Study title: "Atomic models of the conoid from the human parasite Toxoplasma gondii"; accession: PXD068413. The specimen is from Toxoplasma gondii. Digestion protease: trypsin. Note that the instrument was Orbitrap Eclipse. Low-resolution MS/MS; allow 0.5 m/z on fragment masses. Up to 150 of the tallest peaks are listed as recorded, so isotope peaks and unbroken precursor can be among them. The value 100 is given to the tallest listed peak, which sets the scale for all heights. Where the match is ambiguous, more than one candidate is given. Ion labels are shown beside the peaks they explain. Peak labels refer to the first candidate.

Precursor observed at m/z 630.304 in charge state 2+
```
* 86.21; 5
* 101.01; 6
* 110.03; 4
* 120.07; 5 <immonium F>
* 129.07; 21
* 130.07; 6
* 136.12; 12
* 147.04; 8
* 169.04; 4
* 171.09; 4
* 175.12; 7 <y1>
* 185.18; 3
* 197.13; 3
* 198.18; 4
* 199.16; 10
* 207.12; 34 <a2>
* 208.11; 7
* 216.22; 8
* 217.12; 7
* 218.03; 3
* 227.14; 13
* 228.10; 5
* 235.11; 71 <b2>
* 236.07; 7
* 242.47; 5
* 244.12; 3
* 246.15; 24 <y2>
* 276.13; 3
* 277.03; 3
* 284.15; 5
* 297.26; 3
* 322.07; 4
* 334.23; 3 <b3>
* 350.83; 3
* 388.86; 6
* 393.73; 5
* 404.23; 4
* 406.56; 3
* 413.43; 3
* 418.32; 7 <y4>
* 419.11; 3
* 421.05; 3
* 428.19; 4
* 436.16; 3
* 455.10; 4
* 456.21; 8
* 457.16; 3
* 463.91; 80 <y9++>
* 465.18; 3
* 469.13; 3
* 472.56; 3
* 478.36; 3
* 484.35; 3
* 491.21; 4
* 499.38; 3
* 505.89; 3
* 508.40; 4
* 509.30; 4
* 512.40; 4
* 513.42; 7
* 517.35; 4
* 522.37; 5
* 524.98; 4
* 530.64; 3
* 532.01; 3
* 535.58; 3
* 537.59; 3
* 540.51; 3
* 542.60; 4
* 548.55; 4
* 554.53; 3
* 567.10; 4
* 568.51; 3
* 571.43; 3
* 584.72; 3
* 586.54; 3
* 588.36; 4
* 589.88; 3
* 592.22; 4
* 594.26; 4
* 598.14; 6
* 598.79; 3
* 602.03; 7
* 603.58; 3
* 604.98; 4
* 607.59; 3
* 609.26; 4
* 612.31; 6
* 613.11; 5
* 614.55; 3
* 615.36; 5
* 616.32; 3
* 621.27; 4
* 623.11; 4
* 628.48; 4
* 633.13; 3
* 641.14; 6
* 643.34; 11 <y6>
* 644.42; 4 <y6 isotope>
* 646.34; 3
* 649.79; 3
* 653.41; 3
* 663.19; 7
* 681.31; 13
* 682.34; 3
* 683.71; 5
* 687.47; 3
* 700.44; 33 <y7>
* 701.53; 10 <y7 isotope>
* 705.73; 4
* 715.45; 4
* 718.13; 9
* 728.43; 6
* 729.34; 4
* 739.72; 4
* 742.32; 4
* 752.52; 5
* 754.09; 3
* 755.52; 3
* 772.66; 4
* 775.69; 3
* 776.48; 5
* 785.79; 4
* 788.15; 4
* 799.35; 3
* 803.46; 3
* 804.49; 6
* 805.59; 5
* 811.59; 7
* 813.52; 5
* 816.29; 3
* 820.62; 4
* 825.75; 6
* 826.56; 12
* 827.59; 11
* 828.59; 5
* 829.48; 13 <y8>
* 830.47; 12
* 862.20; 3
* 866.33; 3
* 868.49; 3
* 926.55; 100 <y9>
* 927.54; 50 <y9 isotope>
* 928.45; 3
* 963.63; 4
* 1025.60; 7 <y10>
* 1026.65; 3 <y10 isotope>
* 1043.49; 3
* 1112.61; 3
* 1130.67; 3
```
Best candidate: SFVPEGPQGDAR (prob. 0.99)
Theoretical neutral mass: 1258.5942 Da
Source protein: Filamin/ABP280 repeat-containing protein (TGME49_271780, S8F1N8)
Species: Toxoplasma gondii
Precursor neutral mass: 1258.593 Da